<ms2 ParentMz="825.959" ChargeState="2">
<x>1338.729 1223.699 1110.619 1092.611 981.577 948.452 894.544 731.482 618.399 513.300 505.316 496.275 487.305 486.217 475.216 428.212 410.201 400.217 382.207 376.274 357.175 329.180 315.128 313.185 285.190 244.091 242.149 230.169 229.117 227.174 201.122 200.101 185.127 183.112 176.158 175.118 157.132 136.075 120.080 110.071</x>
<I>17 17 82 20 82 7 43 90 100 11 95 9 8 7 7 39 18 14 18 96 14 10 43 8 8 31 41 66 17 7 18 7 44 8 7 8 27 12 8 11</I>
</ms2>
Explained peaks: 136.075 -> imm Y, 157.132 -> a2, 185.127 -> b2, 200.101 -> int. AGA, 201.122 -> int. DI-CO, 227.174 -> int. LL, 229.117 -> int. DI, 230.169 -> intact tag, 242.149 -> b3, 244.091 -> int. GAD, 285.190 -> a4, 313.185 -> b4, 315.128 -> int. AGAD, 357.175 -> int. GADI, 376.274 -> y1, 400.217 -> a5, 410.201 -> b5-H2O, 428.212 -> b5, 487.305 -> y2-H2O, 505.316 -> y2, 618.399 -> y3, 731.482 -> y4, 894.544 -> y5, 981.577 -> y6, 1092.611 -> y7-H2O, 1110.619 -> y7, 1223.699 -> y8, 1338.729 -> y9
Putative peptide: LAGADIESYLLEK(+229.16), high, 99%
Mods: a TMT 6/10/11-plex tag on K13 | Matched intensity: 91% | Neutral mass: 1649.903 Da | Order not shown by the fragments: L1-A2

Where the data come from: The sample material stems from Nematostella vectensis. Sample conditions: material: decellularized mesoglea (extracellular matrix). Proteolysis: trypsin. MS used: Q Exactive.